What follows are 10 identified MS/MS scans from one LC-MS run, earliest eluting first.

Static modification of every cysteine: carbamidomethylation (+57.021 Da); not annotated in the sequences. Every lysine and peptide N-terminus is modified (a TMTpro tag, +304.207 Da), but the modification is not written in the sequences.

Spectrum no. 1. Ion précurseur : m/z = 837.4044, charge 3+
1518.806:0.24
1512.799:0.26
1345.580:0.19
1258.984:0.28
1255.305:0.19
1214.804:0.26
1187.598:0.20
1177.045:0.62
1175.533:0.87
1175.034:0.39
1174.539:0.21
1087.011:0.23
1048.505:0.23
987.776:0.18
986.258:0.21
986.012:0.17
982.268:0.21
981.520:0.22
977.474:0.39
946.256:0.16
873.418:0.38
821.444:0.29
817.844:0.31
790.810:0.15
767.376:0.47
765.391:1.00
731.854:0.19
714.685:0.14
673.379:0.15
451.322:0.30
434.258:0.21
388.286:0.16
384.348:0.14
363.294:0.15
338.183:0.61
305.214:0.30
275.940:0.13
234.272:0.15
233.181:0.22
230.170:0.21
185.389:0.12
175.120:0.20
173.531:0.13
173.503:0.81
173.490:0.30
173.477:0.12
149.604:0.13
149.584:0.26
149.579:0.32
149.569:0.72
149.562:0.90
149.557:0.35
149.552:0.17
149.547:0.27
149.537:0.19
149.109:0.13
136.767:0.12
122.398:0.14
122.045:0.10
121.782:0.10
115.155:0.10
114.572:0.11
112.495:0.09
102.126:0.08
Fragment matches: 175.120 [y1]; 338.183 [y2]; 765.391 [y7]; 977.474 [y9]; 1048.505 [y10]; 731.854 [b10^2]; 767.376 [b11^2]; 873.418 [b13^2]; 1087.011 [b18^2]; 305.214 [intact tag]
Rank 1: VEEGREEEEAAPDGAVAEYR, 90%
PTMs: only the fixed ones | Formula: C99[13C]7H165N27[15N]2O41 | Bonds covered: 5 of 19 | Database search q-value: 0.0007

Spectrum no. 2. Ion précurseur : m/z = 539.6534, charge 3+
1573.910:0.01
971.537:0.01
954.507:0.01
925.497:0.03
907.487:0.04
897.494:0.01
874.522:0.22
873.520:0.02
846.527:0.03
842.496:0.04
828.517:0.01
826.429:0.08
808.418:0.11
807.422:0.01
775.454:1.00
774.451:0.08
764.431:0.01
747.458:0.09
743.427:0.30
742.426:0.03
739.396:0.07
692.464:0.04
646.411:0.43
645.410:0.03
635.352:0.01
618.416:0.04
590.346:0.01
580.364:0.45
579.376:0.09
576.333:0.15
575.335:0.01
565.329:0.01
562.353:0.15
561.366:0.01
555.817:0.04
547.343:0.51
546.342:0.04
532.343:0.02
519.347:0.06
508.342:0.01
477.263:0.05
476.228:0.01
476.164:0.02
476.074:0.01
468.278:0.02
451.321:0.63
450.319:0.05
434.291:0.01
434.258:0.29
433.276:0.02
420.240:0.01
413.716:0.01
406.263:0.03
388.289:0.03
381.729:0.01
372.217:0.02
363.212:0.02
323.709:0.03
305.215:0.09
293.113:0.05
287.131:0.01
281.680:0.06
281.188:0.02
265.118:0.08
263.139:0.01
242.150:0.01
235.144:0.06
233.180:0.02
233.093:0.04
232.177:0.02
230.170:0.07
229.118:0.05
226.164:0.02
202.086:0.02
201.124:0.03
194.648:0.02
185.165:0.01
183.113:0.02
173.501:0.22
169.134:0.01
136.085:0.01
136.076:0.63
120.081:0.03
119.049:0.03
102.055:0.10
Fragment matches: 451.321 [y1]; 226.164 [y1^2]; 579.376 [y2]; 692.464 [y3]; 420.240 [b1]; 477.263 [b2]; 576.333 [b3]; 739.396 [b4]; 826.429 [b5]; 925.497 [b6]; 434.291 [y1-NH3]; 561.366 [y2-H2O]; 562.353 [y2-NH3]; 281.680 [y2-NH3^2]; 808.418 [b5-H2O]; 907.487 [b6-H2O]; 136.076 [Imm-Y]; 305.215 [intact tag]
Rank 1: DGVYSVIQK, 99%
PTMs: only the fixed ones | Formula: C61[13C]14H123N13[15N]4O21 | Bonds covered: 8 of 8 | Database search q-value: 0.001

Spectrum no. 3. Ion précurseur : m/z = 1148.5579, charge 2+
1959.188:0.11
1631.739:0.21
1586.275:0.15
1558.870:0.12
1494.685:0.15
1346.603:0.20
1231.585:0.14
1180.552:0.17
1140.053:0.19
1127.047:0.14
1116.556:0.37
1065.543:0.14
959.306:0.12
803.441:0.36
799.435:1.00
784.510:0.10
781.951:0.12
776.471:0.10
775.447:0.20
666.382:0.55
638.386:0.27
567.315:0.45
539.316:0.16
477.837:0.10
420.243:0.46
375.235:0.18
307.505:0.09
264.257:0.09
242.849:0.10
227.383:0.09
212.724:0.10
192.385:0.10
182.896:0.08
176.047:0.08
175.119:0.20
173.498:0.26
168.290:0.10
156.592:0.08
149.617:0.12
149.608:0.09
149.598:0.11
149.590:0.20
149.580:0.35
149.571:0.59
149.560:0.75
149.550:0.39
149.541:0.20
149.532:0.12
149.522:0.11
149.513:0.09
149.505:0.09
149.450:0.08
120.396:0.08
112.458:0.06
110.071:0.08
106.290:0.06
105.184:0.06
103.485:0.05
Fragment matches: 175.119 [y1]; 375.235 [y3]; 799.435 [y7]; 1116.556 [y10]; 1231.585 [y11]; 1346.603 [y12]; 420.243 [b1]; 567.315 [b2]; 666.382 [b3]; 803.441 [b4]; 1065.543 [b6]; 1180.552 [b7]; 539.316 [a2]; 638.386 [a3]; 775.447 [a4]; 1140.053 [precursor-NH3^2]; 110.071 [Imm-H]
Rank 1: DFVHFDDTSEPPTETVR, 99%
PTMs: only the fixed ones | Formula: C95[13C]7H151N23[15N]2O35 | Bonds covered: 10 of 16 | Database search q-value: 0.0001

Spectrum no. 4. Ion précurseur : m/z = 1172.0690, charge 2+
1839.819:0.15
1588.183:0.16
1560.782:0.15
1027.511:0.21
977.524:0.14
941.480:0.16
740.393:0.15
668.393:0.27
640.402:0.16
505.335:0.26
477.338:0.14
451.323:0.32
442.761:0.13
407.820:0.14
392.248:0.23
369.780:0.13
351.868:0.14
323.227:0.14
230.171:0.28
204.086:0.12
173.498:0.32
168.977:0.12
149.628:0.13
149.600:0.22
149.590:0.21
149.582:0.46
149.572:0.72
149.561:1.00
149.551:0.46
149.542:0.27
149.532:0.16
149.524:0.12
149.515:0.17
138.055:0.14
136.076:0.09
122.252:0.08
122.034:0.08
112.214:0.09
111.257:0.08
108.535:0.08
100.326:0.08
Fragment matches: 451.323 [y1]; 740.393 [y3]; 1027.511 [y6]; 392.248 [b1]; 505.335 [b2]; 668.393 [b3]; 477.338 [a2]; 640.402 [a3]; 136.076 [Imm-Y]
Rank 1: SLYFDEQESEACEK, 90%
PTMs: only the fixed ones | Formula: C89[13C]14H157N19[15N]4O36S | Bonds covered: 6 of 13 | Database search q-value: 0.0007

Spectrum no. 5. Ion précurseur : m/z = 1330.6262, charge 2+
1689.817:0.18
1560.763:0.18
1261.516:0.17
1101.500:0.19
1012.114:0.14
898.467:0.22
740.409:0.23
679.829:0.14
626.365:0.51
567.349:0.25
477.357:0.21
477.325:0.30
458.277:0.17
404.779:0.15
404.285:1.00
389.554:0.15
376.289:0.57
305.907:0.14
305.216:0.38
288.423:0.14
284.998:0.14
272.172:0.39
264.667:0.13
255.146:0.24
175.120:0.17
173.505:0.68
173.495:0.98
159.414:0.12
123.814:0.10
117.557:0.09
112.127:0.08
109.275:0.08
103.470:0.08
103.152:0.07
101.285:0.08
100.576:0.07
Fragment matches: 175.120 [y1]; 272.172 [y2]; 458.277 [y4]; 626.365 [y6]; 740.409 [y7]; 404.285 [b1]; 567.349 [b2]; 1101.500 [b6]; 255.146 [y2-NH3]; 376.289 [a1]; 305.216 [intact tag]
Rank 1: VYCNMETGETCISANPASVPR, 90%
PTMs: only the fixed ones | Formula: C104[13C]7H179N29[15N]2O38S3 | Bonds covered: 8 of 20 | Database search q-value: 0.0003

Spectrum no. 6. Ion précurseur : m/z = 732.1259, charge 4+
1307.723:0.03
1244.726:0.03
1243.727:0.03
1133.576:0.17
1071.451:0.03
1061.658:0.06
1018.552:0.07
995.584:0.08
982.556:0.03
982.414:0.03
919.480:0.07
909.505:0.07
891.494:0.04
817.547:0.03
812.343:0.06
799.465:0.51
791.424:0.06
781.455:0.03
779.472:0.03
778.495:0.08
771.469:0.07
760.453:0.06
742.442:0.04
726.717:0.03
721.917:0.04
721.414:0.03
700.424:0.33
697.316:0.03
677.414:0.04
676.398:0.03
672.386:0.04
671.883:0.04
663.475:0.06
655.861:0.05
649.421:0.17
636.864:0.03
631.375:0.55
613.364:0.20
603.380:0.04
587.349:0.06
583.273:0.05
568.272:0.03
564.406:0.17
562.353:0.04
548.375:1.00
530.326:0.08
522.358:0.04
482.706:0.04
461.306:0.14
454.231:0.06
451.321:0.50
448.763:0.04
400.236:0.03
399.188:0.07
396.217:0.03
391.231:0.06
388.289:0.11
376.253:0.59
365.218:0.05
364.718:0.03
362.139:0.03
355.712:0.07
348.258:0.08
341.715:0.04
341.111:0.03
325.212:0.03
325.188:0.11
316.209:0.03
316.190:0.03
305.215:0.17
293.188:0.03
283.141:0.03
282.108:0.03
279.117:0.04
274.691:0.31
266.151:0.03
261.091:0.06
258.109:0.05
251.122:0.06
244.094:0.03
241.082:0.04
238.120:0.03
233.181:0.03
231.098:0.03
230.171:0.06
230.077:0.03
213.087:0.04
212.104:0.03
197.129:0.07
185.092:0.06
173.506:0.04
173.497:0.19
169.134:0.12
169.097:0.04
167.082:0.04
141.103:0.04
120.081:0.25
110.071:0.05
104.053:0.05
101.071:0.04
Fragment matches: 451.321 [y1]; 548.375 [y2]; 274.691 [y2^2]; 649.421 [y3]; 325.212 [y3^2]; 909.505 [y5]; 376.253 [b1]; 530.326 [b3]; 631.375 [b4]; 799.465 [b6]; 995.584 [b8]; 316.209 [y3-H2O^2]; 760.453 [y4-H2O]; 891.494 [y5-H2O]; 613.364 [b4-H2O]; 781.455 [b6-H2O]; 348.258 [a1]; 603.380 [a4]; 771.469 [a6]; 141.103 [PA-CO internal]; 169.097 [PA internal]; 169.134 [PV-CO internal]; 197.129 [PV internal]; 213.087 [ET-H2O internal]; 230.077 [ND internal]; 231.098 [ET internal]; 244.094 [EN internal]; 251.122 [FM-CO internal]; 258.109 [QE internal]; 261.091 [ME internal]; 266.151 [PAP internal]; 279.117 [FM internal]; 325.188 [PVQ internal]; 362.139 [MET internal]; 365.218 [PAPV internal]; 454.231 [PVQE internal]; 583.273 [PVQEE internal]; 697.316 [PVQEEN internal]; 101.071 [Imm-Q]; 104.053 [Imm-M]; 120.081 [Imm-F]; 305.215 [intact tag]
Rank 1: APGTPAPVQEENDSTAFMETPK, 90%
PTMs: only the fixed ones | Formula: C115[13C]14H203N27[15N]4O43S | Bonds covered: 9 of 21 | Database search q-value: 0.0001

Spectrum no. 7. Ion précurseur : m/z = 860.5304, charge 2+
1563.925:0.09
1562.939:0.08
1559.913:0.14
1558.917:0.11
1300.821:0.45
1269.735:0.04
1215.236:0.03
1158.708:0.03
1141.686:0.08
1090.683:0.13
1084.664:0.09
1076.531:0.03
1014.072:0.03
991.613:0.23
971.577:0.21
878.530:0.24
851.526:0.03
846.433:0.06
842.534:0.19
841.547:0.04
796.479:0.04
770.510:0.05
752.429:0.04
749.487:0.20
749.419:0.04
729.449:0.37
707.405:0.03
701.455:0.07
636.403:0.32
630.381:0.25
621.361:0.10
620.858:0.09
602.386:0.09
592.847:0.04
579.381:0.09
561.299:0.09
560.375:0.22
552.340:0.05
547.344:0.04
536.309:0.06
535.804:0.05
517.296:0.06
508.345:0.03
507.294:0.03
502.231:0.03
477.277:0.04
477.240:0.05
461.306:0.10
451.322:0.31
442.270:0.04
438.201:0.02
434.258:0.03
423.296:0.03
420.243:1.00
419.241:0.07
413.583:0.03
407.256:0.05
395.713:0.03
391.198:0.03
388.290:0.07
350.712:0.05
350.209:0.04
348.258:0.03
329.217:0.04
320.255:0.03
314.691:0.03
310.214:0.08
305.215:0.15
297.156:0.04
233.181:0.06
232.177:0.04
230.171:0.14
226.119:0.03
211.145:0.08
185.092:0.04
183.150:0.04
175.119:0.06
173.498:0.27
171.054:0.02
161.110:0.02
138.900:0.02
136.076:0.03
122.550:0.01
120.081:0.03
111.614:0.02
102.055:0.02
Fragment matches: 451.322 [y1]; 579.381 [y2]; 636.403 [y3]; 749.487 [y4]; 878.530 [y5]; 991.613 [y6]; 1090.683 [y7]; 602.386 [y8^2]; 1300.821 [y9]; 420.243 [b1]; 517.296 [b2]; 630.381 [b3]; 729.449 [b4]; 842.534 [b5]; 971.577 [b6]; 1084.664 [b7]; 1141.686 [b8]; 1269.735 [b9]; 701.455 [a4]; 851.526 [precursor-H2O^2]; 183.150 [PL-CO internal]; 211.145 [PL internal]; 310.214 [PLV internal]; 423.296 [PLVI internal]; 552.340 [PLVIE internal]; 102.055 [Imm-E]; 305.215 [intact tag]
Rank 1: DPLVIELGQK, 99%
PTMs: only the fixed ones | Formula: C66[13C]14H136N14[15N]4O22 | Bonds covered: 9 of 9 | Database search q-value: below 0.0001

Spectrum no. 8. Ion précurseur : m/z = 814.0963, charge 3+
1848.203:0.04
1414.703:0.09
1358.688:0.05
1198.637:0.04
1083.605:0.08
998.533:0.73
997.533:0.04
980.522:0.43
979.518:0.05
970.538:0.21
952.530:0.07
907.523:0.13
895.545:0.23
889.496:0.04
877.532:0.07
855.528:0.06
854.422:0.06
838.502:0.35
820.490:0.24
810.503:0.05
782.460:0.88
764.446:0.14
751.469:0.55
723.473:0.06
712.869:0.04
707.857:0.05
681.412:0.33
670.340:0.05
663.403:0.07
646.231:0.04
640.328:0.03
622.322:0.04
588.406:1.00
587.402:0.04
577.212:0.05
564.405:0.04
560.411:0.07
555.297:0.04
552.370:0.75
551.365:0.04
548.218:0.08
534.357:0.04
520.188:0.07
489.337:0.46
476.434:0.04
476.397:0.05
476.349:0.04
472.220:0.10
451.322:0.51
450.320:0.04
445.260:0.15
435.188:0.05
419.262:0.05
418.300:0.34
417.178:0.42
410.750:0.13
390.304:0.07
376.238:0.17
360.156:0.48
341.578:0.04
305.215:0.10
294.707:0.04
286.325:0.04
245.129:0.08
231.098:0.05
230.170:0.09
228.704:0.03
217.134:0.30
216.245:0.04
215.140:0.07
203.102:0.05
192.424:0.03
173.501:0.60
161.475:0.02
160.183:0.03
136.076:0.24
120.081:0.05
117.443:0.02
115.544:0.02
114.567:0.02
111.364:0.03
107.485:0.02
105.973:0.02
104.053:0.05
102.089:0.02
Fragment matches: 451.322 [y1]; 552.370 [y2]; 681.412 [y3]; 782.460 [y4]; 895.545 [y5]; 1083.605 [y7]; 1198.637 [y8]; 418.300 [b1]; 489.337 [b2]; 588.406 [b3]; 751.469 [b4]; 838.502 [b5]; 998.533 [b6]; 1414.703 [b10]; 534.357 [y2-H2O]; 663.403 [y3-H2O]; 764.446 [y4-H2O]; 877.532 [y5-H2O]; 820.490 [b5-H2O]; 980.522 [b6-H2O]; 390.304 [a1]; 560.411 [a3]; 723.473 [a4]; 810.503 [a5]; 970.538 [a6]; 203.102 [TE-CO internal]; 215.140 [IT internal]; 217.134 [PF-CO internal]; 231.098 [TE internal]; 245.129 [PF internal]; 360.156 [PFD internal]; 417.178 [PFDG internal]; 520.188 [CPFD internal]; 548.218 [PFDGM internal]; 104.053 [Imm-M]; 120.081 [Imm-F]; 136.076 [Imm-Y]; 305.215 [intact tag]
Rank 1: IAVYSCPFDGMITETK, 99%
PTMs: only the fixed ones | Formula: C97[13C]14H176N20[15N]4O32S2 | Bonds covered: 14 of 15 | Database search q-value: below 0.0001

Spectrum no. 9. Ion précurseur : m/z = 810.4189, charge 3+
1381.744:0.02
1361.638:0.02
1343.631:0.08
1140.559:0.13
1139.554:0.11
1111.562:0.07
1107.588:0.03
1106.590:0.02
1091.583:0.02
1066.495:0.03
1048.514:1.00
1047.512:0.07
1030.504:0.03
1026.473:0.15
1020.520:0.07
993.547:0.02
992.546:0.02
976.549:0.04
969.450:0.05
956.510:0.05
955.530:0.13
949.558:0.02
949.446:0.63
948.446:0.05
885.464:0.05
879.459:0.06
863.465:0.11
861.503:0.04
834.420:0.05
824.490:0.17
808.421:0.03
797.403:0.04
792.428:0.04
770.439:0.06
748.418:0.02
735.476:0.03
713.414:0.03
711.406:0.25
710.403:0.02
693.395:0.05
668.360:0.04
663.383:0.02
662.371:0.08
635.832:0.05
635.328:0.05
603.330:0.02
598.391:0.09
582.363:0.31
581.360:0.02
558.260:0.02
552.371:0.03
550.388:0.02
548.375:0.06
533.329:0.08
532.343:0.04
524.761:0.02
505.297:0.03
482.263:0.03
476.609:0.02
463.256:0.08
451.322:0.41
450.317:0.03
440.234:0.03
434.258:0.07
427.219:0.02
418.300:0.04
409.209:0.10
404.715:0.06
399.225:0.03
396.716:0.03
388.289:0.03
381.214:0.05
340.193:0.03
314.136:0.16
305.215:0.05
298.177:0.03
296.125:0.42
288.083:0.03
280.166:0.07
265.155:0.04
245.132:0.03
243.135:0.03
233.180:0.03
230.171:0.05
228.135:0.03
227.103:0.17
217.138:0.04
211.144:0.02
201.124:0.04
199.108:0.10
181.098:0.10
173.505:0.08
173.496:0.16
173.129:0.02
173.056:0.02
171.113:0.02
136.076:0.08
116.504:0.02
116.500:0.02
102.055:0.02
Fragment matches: 451.322 [y1]; 582.363 [y2]; 711.406 [y3]; 824.490 [y4]; 955.530 [y5]; 1381.744 [y9]; 434.258 [b1]; 533.329 [b2]; 662.371 [b3]; 834.420 [b5]; 949.446 [b6]; 1048.514 [b7]; 1361.638 [b10]; 693.395 [y3-H2O]; 1030.504 [b7-H2O]; 1343.631 [b10-H2O]; 1020.520 [a7]; 173.056 [GD internal]; 173.129 [SI-CO internal]; 199.108 [PE-CO internal]; 201.124 [SI internal]; 217.138 [IM-CO internal]; 227.103 [PE internal]; 243.135 [LE internal]; 245.132 [IM internal]; 288.083 [GDD internal]; 296.125 [PES-H2O internal]; 314.136 [PES internal]; 427.219 [PESI internal]; 558.260 [PESIM internal]; 102.055 [Imm-E]; 305.215 [intact tag]
Rank 1: EVEGDDVPESIMLEMK, 99%
PTMs: only the fixed ones | Formula: C92[13C]14H175N19[15N]4O36S2 | Bonds covered: 12 of 15 | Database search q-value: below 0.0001

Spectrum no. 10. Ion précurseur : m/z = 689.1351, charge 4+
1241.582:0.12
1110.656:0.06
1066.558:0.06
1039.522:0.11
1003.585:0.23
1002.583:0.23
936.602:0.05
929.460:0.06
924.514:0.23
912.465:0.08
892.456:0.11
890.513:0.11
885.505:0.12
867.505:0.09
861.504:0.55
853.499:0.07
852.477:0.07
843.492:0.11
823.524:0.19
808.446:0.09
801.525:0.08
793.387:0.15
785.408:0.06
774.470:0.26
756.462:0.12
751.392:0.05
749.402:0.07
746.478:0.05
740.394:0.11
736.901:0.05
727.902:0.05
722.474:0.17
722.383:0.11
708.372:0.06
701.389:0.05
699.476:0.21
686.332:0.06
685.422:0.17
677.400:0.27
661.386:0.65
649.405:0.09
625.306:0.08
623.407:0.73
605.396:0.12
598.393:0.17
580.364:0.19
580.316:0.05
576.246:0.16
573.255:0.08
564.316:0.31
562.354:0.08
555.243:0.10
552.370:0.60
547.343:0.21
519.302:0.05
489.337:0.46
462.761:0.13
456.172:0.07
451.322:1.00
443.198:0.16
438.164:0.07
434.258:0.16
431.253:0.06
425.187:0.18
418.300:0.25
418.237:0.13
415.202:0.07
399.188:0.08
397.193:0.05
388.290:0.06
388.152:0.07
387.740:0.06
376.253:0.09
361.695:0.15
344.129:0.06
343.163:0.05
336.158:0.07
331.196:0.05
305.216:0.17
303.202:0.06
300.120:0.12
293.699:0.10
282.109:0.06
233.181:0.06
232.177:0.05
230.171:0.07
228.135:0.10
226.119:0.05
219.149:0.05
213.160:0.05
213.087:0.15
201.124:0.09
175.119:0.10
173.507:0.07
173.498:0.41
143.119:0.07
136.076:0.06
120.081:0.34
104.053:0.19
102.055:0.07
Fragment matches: 451.322 [y1]; 598.393 [y2]; 685.422 [y3]; 756.462 [y4]; 885.505 [y5]; 418.300 [b1]; 489.337 [b2]; 699.476 [b4]; 1002.583 [b7]; 519.302 [y7-H2O^2]; 228.135 [AVG internal]; 282.109 [SDP-H2O internal]; 300.120 [SDP internal]; 343.163 [EAAA internal]; 399.188 [PTEA internal]; 102.055 [Imm-E]; 120.081 [Imm-F]; 305.216 [intact tag]; 1003.585 [b7 iso1]
Rank 1: LAPITSDPTEAAAVGAVEASFK, 90%
PTMs: only the fixed ones | Formula: C111[13C]14H203N25[15N]4O39 | Bonds covered: 9 of 21 | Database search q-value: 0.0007

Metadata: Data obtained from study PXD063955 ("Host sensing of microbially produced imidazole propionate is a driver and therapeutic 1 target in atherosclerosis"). Sample from Mus musculus. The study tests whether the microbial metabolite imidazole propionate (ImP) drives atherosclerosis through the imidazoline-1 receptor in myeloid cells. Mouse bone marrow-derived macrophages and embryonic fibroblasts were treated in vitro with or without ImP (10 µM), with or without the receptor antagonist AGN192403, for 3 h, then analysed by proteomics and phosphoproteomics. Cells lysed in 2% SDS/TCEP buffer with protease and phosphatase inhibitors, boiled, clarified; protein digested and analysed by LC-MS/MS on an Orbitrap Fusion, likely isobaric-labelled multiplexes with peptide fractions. Digested with trypsin. Mass spectrometer Orbitrap Fusion, fragmentation HCD.